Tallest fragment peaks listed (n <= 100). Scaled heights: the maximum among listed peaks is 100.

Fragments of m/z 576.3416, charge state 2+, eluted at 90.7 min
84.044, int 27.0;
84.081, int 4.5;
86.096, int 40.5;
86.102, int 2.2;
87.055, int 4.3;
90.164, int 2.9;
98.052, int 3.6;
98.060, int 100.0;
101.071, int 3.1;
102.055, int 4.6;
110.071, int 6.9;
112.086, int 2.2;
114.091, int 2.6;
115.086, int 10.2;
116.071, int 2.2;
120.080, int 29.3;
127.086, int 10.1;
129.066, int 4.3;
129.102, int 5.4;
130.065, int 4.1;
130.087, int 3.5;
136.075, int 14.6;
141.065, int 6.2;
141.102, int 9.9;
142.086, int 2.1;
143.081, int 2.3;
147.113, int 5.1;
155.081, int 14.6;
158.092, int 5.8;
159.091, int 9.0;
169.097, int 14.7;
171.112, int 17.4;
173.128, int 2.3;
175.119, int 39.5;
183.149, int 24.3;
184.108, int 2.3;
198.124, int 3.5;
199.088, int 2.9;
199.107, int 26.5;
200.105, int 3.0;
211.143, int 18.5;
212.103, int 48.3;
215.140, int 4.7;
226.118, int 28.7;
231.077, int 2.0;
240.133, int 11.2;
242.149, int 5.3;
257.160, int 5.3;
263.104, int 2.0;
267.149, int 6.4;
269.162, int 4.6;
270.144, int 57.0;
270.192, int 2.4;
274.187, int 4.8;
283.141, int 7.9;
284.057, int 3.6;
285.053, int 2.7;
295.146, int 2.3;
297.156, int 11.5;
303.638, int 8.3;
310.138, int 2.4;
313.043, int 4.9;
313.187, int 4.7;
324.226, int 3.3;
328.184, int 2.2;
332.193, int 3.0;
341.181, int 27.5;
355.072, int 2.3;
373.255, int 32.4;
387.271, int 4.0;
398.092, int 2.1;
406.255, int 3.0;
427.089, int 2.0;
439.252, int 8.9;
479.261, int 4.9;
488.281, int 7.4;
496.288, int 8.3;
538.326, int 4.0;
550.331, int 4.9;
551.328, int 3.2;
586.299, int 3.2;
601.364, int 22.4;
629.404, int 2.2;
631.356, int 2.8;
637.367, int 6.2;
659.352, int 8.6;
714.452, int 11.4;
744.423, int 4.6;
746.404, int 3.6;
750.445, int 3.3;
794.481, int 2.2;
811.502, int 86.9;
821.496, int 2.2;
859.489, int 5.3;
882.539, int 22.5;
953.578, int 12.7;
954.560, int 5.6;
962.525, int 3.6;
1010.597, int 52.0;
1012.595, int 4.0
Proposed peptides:
- TPAALIPEALR - good, 90%
- TPAALPIEALR - speculative, 5%
These differ by one swap of neighbours.
Mods: none | Calculated mass: 1150.6710 Da | Error: -2.0 ppm | Backbone bonds with an ion: 5 of 10 | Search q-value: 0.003 | Source protein: Prolyl 3-hydroxylase 3 (P3H3, Q8IVL6) | Residues: 408-418 | Organism: Homo sapiens | Observed mass: 1150.669 Da | Order not shown by the fragments: T1-P2, L5-P7, E8-L10
Ions assigned, taking the likeliest candidate: y1 +R (175.119), y4 +EAL (488.281), y7 +LIP (811.502), y7++ (406.255), y8 +A (882.539), y9 +A (953.578), b2 +TP (199.107), b3 +A (270.144), b4 +A (341.181), y1-NH3 (158.092), y2-H2O (270.192), y7-NH3 (794.481), a2 (171.112), a3 (242.149), a4 (313.187), internal PAA (240.133), internal LIP (324.226), imm. E-H2O (84.044), imm. L/I (86.096), imm. E (102.055), imm. R-NH3 (112.086)

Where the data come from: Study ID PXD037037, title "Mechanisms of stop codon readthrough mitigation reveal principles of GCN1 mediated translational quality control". The study's record names Caenorhabditis elegans and Homo sapiens. Enzyme used for proteolysis: trypsin. The mass spectrometer used was Q Exactive HF, with HCD as the fragmentation method.